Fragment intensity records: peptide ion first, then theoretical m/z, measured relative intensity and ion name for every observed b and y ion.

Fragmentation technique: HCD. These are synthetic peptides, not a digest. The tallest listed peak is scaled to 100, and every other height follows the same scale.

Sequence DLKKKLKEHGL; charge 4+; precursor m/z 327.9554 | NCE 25
[132.1019, 23%] [y1] [189.1234, 22%] [y2] [292.1635, 9%] [y5^2] [348.7056, 10%] [y6^2]
[360.9011, 100%] [y9^3] [393.2399, 51%] [b10^3] [398.5958, 55%] [y10^3] [412.7531, 13%] [y7^2]
[476.8005, 20%] [y8^2] [540.8480, 22%] [y9^2] [583.3198, 10%] [y5] [696.4039, 11%] [y6]

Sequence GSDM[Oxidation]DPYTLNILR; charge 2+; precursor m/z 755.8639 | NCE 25
[145.0608, 1%] [b2] [175.1190, 8%] [y1] [260.0877, 6%] [b3] [288.2030, 12%] [y2]
[401.2871, 6%] [y3] [407.1231, 10%] [b4] [495.2926, 8%] [y8^2] [515.3300, 20%] [y4]
[522.1500, 28%] [b5] [552.8060, 2%] [y9^2] [619.2028, 1%] [b6] [626.3237, 6%] [y10^2]
[628.4141, 15%] [y5] [683.8372, 6%] [y11^2] [727.3532, 2%] [y12^2] [729.4617, 18%] [y6]
[782.2662, 6%] [b7] [883.3138, 4%] [b8] [892.5251, 9%] [y7] [989.5778, 100%] [y8]
[996.3979, 5%] [b9] [1104.6047, 25%] [y9] [1110.4408, 2%] [b10] [1223.5249, 3%] [b11]
[1251.6401, 2%] [y10] [1336.6089, 2%] [b12] [1366.6671, 1%] [y11]

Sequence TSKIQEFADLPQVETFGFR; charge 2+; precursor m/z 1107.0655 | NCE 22
[175.1190, 5%] [y1] [317.1819, 9%] [b3] [379.2088, 8%] [y3] [430.2660, 28%] [b4]
[526.2772, 6%] [y4] [558.3246, 9%] [b5] [627.3250, 14%] [y5] [687.3672, 20%] [b6]
[756.3675, 15%] [y6] [834.4356, 15%] [b7] [905.4727, 16%] [b8] [1013.0256, 10%] [y17^2]
[1020.4996, 39%] [b9] [1080.5472, 100%] [y9] [1133.5837, 68%] [b10] [1193.6313, 42%] [y10]
[1308.6583, 19%] [y11] [1379.6954, 15%] [y12] [1526.7638, 17%] [y13] [1655.8064, 10%] [y14]
[1783.8650, 9%] [y15]

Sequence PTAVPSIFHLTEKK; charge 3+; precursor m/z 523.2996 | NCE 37
[147.1128, 47%] [y1] [199.1077, 34%] [b2] [270.1448, 55%] [b3] [275.2078, 39%] [y2]
[369.2133, 32%] [b4] [378.2242, 5%] [y6^2] [404.2504, 5%] [y3] [451.7584, 6%] [y7^2]
[505.2980, 27%] [y4] [551.8164, 15%] [y9^2] [553.2980, 3%] [b6] [600.3428, 100%] [y10^2]
[618.3821, 30%] [y5] [649.8770, 5%] [y11^2] [755.4410, 40%] [y6] [902.5094, 45%] [y7]
[1015.5935, 17%] [y8] [1102.6255, 20%] [y9] [1199.6783, 52%] [y10]

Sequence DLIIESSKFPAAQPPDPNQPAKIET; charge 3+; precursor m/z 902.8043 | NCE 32
[120.0655, 5%] [y1] [229.1183, 100%] [b2] [249.1081, 5%] [y2] [342.2024, 86%] [b3]
[362.1922, 4%] [y3] [455.2864, 16%] [b4] [490.2871, 11%] [y4] [499.2693, 5%] [y9^2]
[517.2819, 1%] [b9^2] [565.8082, 2%] [b10^2] [584.3290, 11%] [b5] [605.3091, 4%] [y11^2]
[653.8355, 88%] [y12^2] [658.3770, 32%] [y6] [671.3610, 7%] [b6] [758.3931, 3%] [b7]
[786.4356, 1%] [y7] [837.4283, 2%] [y16^2] [886.4880, 4%] [b8] [900.4785, 1%] [y8]
[997.5313, 29%] [y9] [1018.5260, 1%] [y19^2] [1033.5564, 15%] [b9] [1062.0420, 1%] [y20^2]
[1112.5582, 2%] [y10] [1126.5634, 3%] [y21^2] [1183.1053, 1%] [y22^2] [1201.6464, 1%] [b11]
[1209.6110, 8%] [y11] [1272.6835, 3%] [b12] [1306.6637, 27%] [y12] [1400.7421, 4%] [b13]

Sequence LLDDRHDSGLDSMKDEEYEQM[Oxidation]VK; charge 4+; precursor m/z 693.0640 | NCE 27
[147.1128, 9%] [y1] [227.1754, 20%] [b2] [246.1812, 3%] [y2] [342.2024, 4%] [b3]
[375.6983, 9%] [b6^2] [393.2166, 3%] [y3] [433.2118, 17%] [b7^2] [457.2293, 3%] [b4]
[476.7278, 14%] [b8^2] [505.2385, 14%] [b9^2] [521.2752, 8%] [y4] [561.7805, 11%] [b10^2]
[566.9299, 10%] [b15^3] [609.9441, 6%] [b16^3] [613.3304, 2%] [b5] [619.2940, 19%] [b11^2]
[650.3178, 15%] [y5] [652.9583, 11%] [b17^3] [657.7977, 6%] [y10^2] [662.8101, 12%] [b12^2]
[707.3127, 6%] [b18^3] [723.3180, 2%] [y11^2] [728.3303, 7%] [b13^2] [750.3270, 6%] [b19^3]
[766.8340, 13%] [y12^2] [771.6756, 5%] [y19^3] [792.3777, 7%] [b14^2] [793.0131, 4%] [b20^3]
[810.0179, 12%] [y20^3] [813.3811, 20%] [y6] [824.3475, 18%] [y13^2] [842.0250, 3%] [b21^3]
[848.3602, 100%] [y21^3] [849.8912, 3%] [b15^2] [865.4163, 6%] [b7] [880.8895, 4%] [y14^2]
[886.0549, 29%] [y22^3] [909.4002, 13%] [y15^2] [942.4237, 9%] [y7] [952.9163, 14%] [y16^2]
[978.9338, 6%] [b17^2] [1009.4697, 3%] [b9] [1010.4297, 5%] [y17^2] [1060.4655, 2%] [b18^2]
[1071.4663, 4%] [y8] [1186.4933, 9%] [y9]

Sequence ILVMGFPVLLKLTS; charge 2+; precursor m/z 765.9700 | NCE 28
[106.0499, 2%] [y1] [207.0975, 8%] [y2] [227.1754, 100%] [b2] [326.2438, 50%] [b3]
[435.7866, 7%] [y8^2] [448.2766, 27%] [y4] [457.2843, 17%] [b4] [514.3058, 14%] [b5]
[561.3607, 13%] [y5] [603.3517, 11%] [y11^2] [661.3742, 12%] [b6] [674.4447, 6%] [y6]
[857.4954, 7%] [b8] [870.5659, 59%] [y8] [970.5794, 6%] [b9] [1017.6343, 12%] [y9]
[1074.6558, 23%] [y10] [1083.6635, 6%] [b10] [1205.6963, 26%] [y11] [1211.7584, 4%] [b11]
[1304.7646, 16%] [y12]

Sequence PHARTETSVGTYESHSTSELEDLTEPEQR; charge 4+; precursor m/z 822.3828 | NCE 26
[175.1190, 10%] [y1] [265.1366, 19%] [b7^3] [265.1401, 19%] [y4^2] [303.1775, 12%] [y2]
[440.7172, 8%] [b8^2] [490.2514, 13%] [b9^2] [518.7621, 6%] [b10^2] [529.2729, 100%] [y4]
[569.2860, 8%] [b11^2] [658.3155, 37%] [y5] [686.6435, 9%] [b19^3] [715.3389, 11%] [b13^2]
[724.3382, 7%] [b20^3] [759.3632, 83%] [y6] [805.6947, 33%] [b22^3] [817.3812, 38%] [y14^2]
[843.3893, 6%] [b23^3] [872.4472, 16%] [y7] [877.0720, 11%] [b24^3] [880.4272, 7%] [b8]
[921.4243, 9%] [b17^2] [942.4247, 6%] [y25^3] [964.9403, 8%] [b18^2] [979.4955, 10%] [b9]
[987.4742, 24%] [y8] [1029.4615, 56%] [b19^2] [1036.5171, 13%] [b10] [1086.0037, 26%] [b20^2]
[1150.5249, 13%] [b21^2] [1208.0383, 47%] [b22^2]

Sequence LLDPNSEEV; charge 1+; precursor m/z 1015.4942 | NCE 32
[118.0863, 2%] [y1] [227.1754, 5%] [b2] [247.1288, 6%] [y2] [342.2024, 22%] [b3]
[376.1714, 2%] [y3] [439.2551, 3%] [b4] [463.2035, 5%] [y4] [553.2980, 9%] [b5]
[577.2464, 2%] [y5] [640.3301, 13%] [b6] [674.2991, 100%] [y6] [769.3727, 19%] [b7]
[789.3261, 12%] [y7] [898.4153, 13%] [b8]

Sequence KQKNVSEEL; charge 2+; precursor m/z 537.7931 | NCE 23
[132.1019, 11%] [y1] [261.1445, 15%] [y2] [385.2558, 4%] [b3] [407.7245, 11%] [b7^2]
[472.2458, 100%] [b8^2] [477.2191, 12%] [y4] [598.3671, 19%] [b5] [685.3992, 12%] [b6]
[690.3304, 5%] [y6] [814.4418, 35%] [b7] [818.4254, 16%] [y7] [943.4843, 13%] [b8]
[946.4840, 32%] [y8]

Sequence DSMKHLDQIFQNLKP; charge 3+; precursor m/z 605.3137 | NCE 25
[116.0706, 87%] [y1] [244.1656, 22%] [y2] [414.1895, 44%] [b7^2] [478.2187, 48%] [b8^2]
[534.7607, 50%] [b9^2] [608.2950, 13%] [b10^2] [672.3243, 32%] [b11^2] [712.3447, 17%] [b6]
[729.3457, 82%] [b12^2] [746.4196, 73%] [y6] [785.8878, 100%] [b13^2] [806.4374, 35%] [y13^2]
[827.3716, 21%] [b7] [849.9352, 36%] [b14^2] [849.9534, 36%] [y14^2] [859.5036, 15%] [y7]
[955.4302, 12%] [b8] [1068.5143, 18%] [b9]

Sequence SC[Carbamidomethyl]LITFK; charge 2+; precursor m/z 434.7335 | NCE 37
[147.1128, 79%] [y1] [248.0699, 67%] [b2] [294.1812, 95%] [y2] [361.1540, 11%] [b3]
[391.2175, 1%] [y6^2] [395.2289, 100%] [y3] [508.3130, 45%] [y4] [621.3970, 38%] [y5]
[781.4277, 4%] [y6]

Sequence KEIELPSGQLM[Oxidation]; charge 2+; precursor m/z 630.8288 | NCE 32
[166.0532, 100%] [y1] [258.1448, 11%] [b2] [279.1373, 62%] [y2] [355.7078, 1%] [b6^2]
[371.2289, 23%] [b3] [399.2238, 1%] [b7^2] [407.1959, 3%] [y3] [464.2173, 4%] [y4]
[491.7638, 1%] [b9^2] [500.2715, 20%] [b4] [548.3058, 2%] [b10^2] [551.2494, 5%] [y5]
[613.3555, 66%] [b5] [648.3021, 73%] [y6] [710.4083, 4%] [b6] [761.3862, 9%] [y7]
[797.4404, 8%] [b7] [854.4618, 8%] [b8] [982.5204, 40%] [b9] [1095.6045, 13%] [b10]